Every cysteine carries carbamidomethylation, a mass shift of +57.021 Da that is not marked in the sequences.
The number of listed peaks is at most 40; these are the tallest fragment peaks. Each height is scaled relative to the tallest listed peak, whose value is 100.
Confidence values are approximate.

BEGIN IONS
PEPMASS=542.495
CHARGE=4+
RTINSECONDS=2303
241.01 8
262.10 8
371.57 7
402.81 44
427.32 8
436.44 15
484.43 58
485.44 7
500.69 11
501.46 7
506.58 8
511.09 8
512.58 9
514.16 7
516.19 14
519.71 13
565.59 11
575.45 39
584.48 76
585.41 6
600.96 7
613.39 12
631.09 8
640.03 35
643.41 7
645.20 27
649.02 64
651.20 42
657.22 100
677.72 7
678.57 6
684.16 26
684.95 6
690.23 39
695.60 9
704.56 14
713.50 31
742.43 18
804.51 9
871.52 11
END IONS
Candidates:
1. VVREEEEEEAYFEHESR [0.99]
Theoretical neutral mass: 2165.9502 Da
Explained intensity: 65%
Bond coverage: 11 of 16
From protein: PNMA family member 2 (Pnma2, D4A068)
Protein positions: 330-346
Precursor neutral mass: 2165.951 Da
Stretches of unproven order: V2-E4, E13-E15, S16-R17
Peak labels: y2 (262.10), y6++ (402.81), b7++ (436.44), b4 (484.43), b4 isotope (485.44), b8++ (500.69), y8++ (519.71), b9++ (565.59), y9++ (584.48), b10++ (600.96), b5 (613.39), y10++ (649.02), y5 (657.22), y16+++ (690.23), y11-H2O++ (704.56), y11++ (713.50), b6 (742.43), y6 (804.51), b7 (871.52)

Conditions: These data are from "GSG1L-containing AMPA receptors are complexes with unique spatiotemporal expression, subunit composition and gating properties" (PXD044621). In terms of species, the sample is from Rattus norvegicus. Conditions of this sample: material: brain membranes; extract: affinity purified protein complexes, in-gel tryptic digest. The proteins underwent trypsin digestion. What were the spectra measured on? LTQ Orbitrap Elite. Expect fragment mass errors of up to 0.5 m/z.